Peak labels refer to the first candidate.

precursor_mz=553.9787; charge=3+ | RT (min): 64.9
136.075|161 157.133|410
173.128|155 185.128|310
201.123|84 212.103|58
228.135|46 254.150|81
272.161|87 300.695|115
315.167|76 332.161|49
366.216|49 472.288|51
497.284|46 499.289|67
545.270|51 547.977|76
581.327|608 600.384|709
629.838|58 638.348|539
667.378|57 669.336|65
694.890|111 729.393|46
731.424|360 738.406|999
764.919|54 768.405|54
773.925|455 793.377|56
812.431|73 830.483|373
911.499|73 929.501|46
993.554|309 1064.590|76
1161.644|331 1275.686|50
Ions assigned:
m/z 600.384: y5
m/z 300.695: y5 2+
m/z 731.424: y6
m/z 366.216: y6 2+
m/z 993.554: y8
m/z 497.284: y8 2+
m/z 1064.590: y9
m/z 1161.644: y10
m/z 581.327: y10 2+
m/z 1275.686: y11
m/z 638.348: y11 2+
m/z 694.890: y12 2+
m/z 738.406: y13 2+
m/z 773.925: y14 2+
m/z 185.128: b2
m/z 272.161: b3
m/z 499.289: b5
m/z 667.378: b7
m/z 629.838: y11-NH3 2+
m/z 764.919: y14-H2O 2+
m/z 254.150: b3-H2O
m/z 812.431: b8-H2O
m/z 911.499: b9-H2O
m/z 157.133: a2
m/z 547.977: p-H2O 3+
m/z 173.128: internal SI-CO
m/z 201.123: internal SI
m/z 212.103: internal NP
m/z 228.135: internal IN
m/z 315.167: internal SIN
m/z 332.161: internal PAY
m/z 136.075: imm(Y)
Rank 1: LASINPAYVMPSLRK
Probability correct: 99%
Modifications: none | Chemical formula: C75H126N20O20S | Theoretical neutral mass: 1658.9178 Da | Precursor mass error: -2.1 ppm | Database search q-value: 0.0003 | Neutral mass: 1658.914 Da

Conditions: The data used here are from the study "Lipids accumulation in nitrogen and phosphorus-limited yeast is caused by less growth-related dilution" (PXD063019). Organisms in this study: Yarrowia lipolytica and Rhodotorula toruloides. Sample details: strain: IFO0880; material: cells; method: label-free data-dependent acquisition, Orbitrap Fusion Lumos. Proteins were cut into peptides with trypsin. For these spectra the fragmentation method was HCD.